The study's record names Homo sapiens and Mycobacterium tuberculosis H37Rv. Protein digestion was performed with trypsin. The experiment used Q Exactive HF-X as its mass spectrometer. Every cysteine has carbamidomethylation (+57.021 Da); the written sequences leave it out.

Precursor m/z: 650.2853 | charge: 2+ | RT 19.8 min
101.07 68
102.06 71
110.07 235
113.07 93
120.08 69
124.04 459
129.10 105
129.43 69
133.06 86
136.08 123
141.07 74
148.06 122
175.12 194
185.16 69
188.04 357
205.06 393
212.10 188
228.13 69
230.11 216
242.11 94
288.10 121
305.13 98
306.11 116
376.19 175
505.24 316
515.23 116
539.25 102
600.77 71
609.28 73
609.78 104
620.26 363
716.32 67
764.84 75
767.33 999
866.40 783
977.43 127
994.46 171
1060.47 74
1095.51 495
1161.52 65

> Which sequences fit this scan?
GM(ox)TQVFDESNR
ID confidence: firm
Alternatives: none found

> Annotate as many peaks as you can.
101.07 imm. Q
102.06 imm. E
120.08 imm. F
141.07 b2-CH4SO
175.12 y1
205.06 b2
212.10 int(TQ-H2O)
228.13 int(QV)
230.11 int(TQ)
242.11 b3-CH4SO
288.10 b3-H2O
306.11 b3
376.19 y3
505.24 y4
515.23 b5-H2O
539.25 y9-H2O 2+
620.26 y5
767.33 y6
866.40 y7
977.43 y8-NH3
994.46 y8
1095.51 y9